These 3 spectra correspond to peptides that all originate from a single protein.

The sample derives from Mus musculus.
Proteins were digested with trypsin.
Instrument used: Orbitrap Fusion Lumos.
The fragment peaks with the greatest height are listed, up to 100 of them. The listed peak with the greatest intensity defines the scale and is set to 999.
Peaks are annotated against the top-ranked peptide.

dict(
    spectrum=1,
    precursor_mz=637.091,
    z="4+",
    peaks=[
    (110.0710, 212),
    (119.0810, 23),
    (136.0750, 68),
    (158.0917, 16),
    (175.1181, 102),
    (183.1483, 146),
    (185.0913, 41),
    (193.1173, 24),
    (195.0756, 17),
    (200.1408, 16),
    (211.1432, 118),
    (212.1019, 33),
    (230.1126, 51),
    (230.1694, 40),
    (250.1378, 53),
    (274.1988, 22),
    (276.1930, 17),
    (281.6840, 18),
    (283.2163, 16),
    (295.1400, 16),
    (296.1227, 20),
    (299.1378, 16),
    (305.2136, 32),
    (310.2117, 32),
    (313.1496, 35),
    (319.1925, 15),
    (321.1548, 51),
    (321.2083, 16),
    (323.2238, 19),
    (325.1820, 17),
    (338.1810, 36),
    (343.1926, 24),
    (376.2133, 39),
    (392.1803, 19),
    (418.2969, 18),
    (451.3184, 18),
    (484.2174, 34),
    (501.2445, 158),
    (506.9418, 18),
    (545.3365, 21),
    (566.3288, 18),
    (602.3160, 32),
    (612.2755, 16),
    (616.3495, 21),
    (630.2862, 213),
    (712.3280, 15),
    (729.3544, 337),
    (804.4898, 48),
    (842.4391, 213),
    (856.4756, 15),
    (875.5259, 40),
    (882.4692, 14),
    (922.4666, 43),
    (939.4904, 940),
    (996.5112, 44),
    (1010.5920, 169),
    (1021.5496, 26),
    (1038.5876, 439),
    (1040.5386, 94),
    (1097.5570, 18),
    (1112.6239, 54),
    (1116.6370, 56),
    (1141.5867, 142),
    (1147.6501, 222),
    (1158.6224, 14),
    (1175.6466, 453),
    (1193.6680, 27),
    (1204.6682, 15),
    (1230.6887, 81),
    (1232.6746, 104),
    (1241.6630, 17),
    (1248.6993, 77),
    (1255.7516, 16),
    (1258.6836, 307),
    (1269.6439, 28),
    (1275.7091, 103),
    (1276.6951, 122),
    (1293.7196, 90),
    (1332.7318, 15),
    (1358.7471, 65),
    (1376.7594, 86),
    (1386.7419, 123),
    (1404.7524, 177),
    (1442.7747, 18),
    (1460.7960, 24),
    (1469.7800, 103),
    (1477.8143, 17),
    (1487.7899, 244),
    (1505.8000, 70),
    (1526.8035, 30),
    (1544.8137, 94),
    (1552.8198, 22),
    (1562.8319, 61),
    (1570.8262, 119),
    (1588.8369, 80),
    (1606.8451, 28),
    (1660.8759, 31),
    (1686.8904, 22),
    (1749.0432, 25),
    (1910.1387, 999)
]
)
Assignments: 110.0710 (Imm-H) | 136.0750 (Imm-Y) | 158.0917 (y1-NH3) | 175.1181 (y1) | 183.1483 (int PL-CO) | 211.1432 (int PL) | 212.1019 (int TQ-H2O) | 230.1126 (int TQ) | 281.6840 (b2++) | 305.2136 (intact tag) | 310.2117 (int PLV) | 321.1548 (y2-NH3) | 338.1810 (y2) | 392.1803 (int VEY) | 484.2174 (y3-NH3) | 501.2445 (y3) | 545.3365 (b2-NH3) | 602.3160 (int PLVEY) | 612.2755 (y4-H2O) | 630.2862 (y4) | 712.3280 (y5-NH3) | 729.3544 (y5) | 804.4898 (b4) | 842.4391 (y6) | 875.5259 (b5) | 922.4666 (y7-NH3) | 939.4904 (y7) | 1010.5920 (a6) | 1038.5876 (b6) | 1040.5386 (y8) | 1141.5867 (y9) | 1147.6501 (a7) | 1158.6224 (b7-NH3) | 1175.6466 (b7) | 1248.6993 (a8) | 1258.6836 (b8-H2O) | 1269.6439 (y10) | 1276.6951 (b8) | 1376.7594 (a9) | 1386.7419 (b9-H2O) | 1404.7524 (b9) | 1477.8143 (a10) | 1487.7899 (b10-H2O) | 1505.8000 (b10) | 1588.8369 (b11-H2O) | 1606.8451 (b11)
Proposed sequence: (+304.21)-TRLEAYHTQTTPLVEYYR (confidence 99%)

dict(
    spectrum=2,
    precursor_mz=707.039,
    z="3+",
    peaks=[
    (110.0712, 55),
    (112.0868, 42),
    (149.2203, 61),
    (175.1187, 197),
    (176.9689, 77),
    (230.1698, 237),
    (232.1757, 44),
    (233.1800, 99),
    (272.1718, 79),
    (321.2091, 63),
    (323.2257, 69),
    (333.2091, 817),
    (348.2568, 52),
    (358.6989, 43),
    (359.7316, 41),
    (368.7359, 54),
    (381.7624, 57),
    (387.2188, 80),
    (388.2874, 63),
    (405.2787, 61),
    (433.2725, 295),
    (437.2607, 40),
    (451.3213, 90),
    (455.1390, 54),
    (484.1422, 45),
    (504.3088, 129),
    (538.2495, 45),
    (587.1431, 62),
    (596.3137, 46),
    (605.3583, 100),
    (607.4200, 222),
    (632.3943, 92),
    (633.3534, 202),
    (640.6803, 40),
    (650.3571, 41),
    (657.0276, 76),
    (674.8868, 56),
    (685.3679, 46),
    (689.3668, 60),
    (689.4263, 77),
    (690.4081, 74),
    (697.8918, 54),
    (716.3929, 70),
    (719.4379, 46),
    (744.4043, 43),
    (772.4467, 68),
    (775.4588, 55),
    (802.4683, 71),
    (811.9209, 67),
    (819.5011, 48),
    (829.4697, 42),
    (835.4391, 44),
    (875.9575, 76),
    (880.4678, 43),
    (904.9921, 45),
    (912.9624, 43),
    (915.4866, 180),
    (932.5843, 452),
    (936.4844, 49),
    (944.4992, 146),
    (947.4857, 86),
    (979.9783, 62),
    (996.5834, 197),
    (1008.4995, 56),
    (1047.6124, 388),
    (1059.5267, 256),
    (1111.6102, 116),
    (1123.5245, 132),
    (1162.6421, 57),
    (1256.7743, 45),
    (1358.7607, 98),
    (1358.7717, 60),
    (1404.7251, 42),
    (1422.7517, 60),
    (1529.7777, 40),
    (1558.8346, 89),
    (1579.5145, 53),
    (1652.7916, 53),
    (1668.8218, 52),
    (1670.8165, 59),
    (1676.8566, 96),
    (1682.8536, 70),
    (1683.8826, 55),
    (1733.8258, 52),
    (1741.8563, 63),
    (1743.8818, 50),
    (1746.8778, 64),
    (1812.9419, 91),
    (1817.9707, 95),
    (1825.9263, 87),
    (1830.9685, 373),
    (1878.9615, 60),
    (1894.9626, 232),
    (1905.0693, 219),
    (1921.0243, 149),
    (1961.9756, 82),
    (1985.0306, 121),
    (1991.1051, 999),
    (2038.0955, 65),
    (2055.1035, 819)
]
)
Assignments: 112.0868 (Imm-R-NH3) | 175.1187 (y1) | 359.7316 (y3-H2O++) | 368.7359 (y3++) | 405.2787 (a1) | 433.2725 (b1) | 504.3088 (b2) | 605.3583 (a3) | 607.4200 (y2) | 633.3534 (b3) | 716.3929 (b4-CH4SO) | 719.4379 (y3-NH3) | 819.5011 (y4-CH4SO) | 829.4697 (b5-CH4SO) | 932.5843 (y5-CH4SO) | 944.4992 (b6-CH4SO) | 996.5834 (y5) | 1008.4995 (b6) | 1047.6124 (y6-CH4SO) | 1059.5267 (b7-CH4SO) | 1111.6102 (y6) | 1123.5245 (b7) | 1162.6421 (y7-CH4SO) | 1422.7517 (y9-CH4SO) | 1668.8218 (y11-H2O)
Proposed sequence: (+304.21)-QAEM(+15.99)LDDLM(+15.99)EK(+304.21)R (confidence 99%)

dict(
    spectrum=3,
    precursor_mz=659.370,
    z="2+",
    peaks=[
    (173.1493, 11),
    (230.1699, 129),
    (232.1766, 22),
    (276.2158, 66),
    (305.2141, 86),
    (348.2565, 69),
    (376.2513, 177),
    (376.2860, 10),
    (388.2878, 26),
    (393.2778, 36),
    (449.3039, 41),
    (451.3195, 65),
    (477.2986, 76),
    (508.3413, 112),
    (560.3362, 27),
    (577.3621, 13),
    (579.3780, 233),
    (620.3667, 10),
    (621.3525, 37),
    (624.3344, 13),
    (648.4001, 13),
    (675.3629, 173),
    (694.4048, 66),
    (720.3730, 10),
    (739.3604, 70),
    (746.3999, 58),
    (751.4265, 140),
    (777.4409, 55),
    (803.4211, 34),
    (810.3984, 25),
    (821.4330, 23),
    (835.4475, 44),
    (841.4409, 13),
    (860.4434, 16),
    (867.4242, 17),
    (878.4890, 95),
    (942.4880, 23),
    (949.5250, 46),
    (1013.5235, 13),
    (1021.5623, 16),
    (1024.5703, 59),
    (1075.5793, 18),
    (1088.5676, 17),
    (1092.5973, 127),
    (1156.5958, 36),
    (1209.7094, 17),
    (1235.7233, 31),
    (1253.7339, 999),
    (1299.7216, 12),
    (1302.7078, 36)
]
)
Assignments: 305.2141 (intact tag) | 348.2565 (a1) | 376.2513 (b1) | 449.3039 (a2) | 451.3195 (y1) | 477.2986 (b2) | 508.3413 (y2) | 560.3362 (b3-CH4SO) | 579.3780 (y3) | 624.3344 (b3) | 675.3629 (b4-CH4SO) | 694.4048 (y4) | 739.3604 (b4) | 746.3999 (b5-CH4SO) | 777.4409 (y5-CH4SO) | 803.4211 (b6-CH4SO) | 810.3984 (b5) | 841.4409 (y5) | 867.4242 (b6) | 878.4890 (y6-CH4SO) | 942.4880 (y6)
Proposed sequence: (+304.21)-ATM(+15.99)DAGK(+304.21) (confidence 99%)

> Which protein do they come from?
Adenylate kinase 2, mitochondrial (Ak2, Q9WTP6).

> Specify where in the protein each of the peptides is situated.
ATMDAGK (66-72), QAEMLDDLMEKR (107-118), TRLEAYHTQTTPLVEYYR (185-202).

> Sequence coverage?
Of the 239 residues in the protein, the peptides cover 37, or 15%.